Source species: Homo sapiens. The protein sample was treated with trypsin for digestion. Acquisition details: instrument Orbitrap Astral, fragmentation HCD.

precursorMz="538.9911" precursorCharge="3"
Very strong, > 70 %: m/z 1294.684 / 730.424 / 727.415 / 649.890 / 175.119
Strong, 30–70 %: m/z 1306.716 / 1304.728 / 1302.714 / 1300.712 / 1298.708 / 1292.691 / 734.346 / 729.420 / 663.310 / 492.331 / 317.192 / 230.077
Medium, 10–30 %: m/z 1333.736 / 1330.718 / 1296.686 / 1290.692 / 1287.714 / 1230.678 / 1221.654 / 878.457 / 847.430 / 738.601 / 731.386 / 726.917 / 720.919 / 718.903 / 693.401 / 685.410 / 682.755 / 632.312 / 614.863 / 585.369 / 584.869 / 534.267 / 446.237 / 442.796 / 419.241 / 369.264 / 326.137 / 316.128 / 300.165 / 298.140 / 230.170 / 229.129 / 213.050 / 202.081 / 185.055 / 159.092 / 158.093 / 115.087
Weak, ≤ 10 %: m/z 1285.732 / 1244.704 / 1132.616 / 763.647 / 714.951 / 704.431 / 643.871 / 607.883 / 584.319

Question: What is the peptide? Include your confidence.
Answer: [TMTpro]-K[TMTpro]FVWEAAR (very high, 99%)

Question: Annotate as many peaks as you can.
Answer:
175.119  y1
649.890  b5++
317.192  y3
492.331  b3++
731.386  y6
685.410  b6++
878.457  y7
632.312  y5
229.129  y2-NH3
442.796  b2++
369.264  b1++
158.093  y1-NH3
446.237  y4
159.092  imm(W)
585.369  b4++
720.919  b7++
300.165  y3-NH3

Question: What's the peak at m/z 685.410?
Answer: For m/z 685.410, the assignment is b6++: the first 6 residues (KFVWEA), charge 2+.

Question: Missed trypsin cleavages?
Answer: Total missed: 1 (after K1).

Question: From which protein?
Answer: Carnosine synthase 1 (CARNS1, A5YM72), residues 407 to 414.